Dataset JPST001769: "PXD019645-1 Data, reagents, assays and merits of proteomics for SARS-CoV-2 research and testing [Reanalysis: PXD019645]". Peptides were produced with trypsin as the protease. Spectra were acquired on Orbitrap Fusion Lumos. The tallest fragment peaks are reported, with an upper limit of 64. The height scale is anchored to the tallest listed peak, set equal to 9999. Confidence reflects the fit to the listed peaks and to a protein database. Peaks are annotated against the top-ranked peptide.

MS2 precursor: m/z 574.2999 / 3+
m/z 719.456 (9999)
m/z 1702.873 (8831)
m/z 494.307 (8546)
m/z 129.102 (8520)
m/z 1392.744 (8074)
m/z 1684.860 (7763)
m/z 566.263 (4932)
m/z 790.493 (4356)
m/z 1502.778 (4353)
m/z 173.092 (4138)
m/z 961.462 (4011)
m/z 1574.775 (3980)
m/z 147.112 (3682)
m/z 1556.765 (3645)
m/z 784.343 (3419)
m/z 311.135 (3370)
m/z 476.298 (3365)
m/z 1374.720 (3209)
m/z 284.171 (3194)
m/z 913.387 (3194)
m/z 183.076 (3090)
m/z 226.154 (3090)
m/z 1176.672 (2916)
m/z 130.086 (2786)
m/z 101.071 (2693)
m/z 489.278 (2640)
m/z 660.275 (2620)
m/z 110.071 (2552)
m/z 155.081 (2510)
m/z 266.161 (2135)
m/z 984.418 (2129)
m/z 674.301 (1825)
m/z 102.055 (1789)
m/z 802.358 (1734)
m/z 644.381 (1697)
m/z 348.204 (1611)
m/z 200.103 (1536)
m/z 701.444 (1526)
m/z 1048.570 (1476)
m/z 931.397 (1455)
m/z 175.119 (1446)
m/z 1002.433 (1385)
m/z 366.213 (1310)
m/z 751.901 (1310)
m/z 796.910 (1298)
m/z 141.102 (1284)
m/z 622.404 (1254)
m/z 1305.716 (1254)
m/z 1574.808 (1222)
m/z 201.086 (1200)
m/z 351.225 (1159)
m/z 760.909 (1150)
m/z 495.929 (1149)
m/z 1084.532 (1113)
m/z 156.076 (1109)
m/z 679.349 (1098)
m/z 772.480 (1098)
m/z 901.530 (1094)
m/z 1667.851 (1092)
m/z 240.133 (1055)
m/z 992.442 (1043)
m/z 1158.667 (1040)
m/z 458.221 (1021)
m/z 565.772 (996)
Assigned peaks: 101.071 immonium Q; 102.055 a1; 110.071 immonium H; 129.102 y1-H2O; 130.086 y1-NH3; 147.112 y1; 173.092 a2; 183.076 b2-H2O; 200.103 internal AQ; 201.086 b2; 226.154 internal PK; 266.161 y2-H2O; 284.171 y2; 311.135 b3-H2O; 348.204 internal PLH; 458.221 internal KEEA; 476.298 y4-H2O; 494.307 y4; 622.404 y5; 719.456 y6; 751.901 y13-H2O++; 760.909 y13++; 784.343 b7-H2O; 790.493 y7; 802.358 b7; 901.530 y8-H2O; 913.387 b8-H2O; 931.397 b8; 984.418 b9-H2O; 1002.433 b9; 1048.570 y9; 1158.667 y10-H2O; 1176.672 y10; 1305.716 y11; 1374.720 y12-H2O; 1392.744 y12; 1502.778 y13-H2O; 1556.765 b14-H2O; 1574.775 b14; 1574.808 y14-NH3
Peptide matches: {"EAQSEKEEAPKPLHK": 0.99}
PTMs: none
Elemental formula: C74H121N21O26
Matched intensity: 69%
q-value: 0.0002
Precursor neutral mass: 1719.878 Da
Order not fixed by the main ion series: E1-A2, P12-L13